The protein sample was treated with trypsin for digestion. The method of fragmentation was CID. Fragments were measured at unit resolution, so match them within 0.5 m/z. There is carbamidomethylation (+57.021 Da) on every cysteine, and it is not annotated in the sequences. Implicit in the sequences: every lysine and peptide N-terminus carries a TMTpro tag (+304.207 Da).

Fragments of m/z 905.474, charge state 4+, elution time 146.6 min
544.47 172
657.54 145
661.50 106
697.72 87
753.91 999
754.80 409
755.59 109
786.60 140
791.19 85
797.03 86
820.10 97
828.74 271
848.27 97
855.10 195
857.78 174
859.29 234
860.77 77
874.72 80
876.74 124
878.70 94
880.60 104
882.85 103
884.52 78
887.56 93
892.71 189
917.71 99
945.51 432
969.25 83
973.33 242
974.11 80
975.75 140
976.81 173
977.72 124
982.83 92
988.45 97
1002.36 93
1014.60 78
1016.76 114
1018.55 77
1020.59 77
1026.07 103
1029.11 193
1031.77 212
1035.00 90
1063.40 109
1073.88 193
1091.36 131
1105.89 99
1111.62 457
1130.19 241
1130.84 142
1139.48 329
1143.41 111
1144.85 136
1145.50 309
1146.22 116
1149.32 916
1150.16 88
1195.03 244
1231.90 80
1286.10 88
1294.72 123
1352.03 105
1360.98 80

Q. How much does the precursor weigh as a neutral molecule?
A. The calculation (m/z − 1.00728) × 4 returns 3617.867 Da.

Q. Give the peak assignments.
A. [(544.47, "y4"), (657.54, "y5"), (786.60, "y6"), (917.71, "y7"), (1031.77, "y8"), (1144.85, "y9"), (1231.90, "y10"), (982.83, "y16++"), (828.74, "b9++"), (973.33, "b11++"), (1016.76, "b12++"), (1073.88, "b13++"), (1130.19, "b14++"), (1195.03, "b15++"), (1294.72, "b17++"), (1352.03, "b18++"), (1014.60, "y8-NH3")]

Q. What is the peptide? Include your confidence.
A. AETLEDLKFCESNIESLNMELQQLR
Estimated probability: 0.99

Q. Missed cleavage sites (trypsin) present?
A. 1 left uncut: after K8.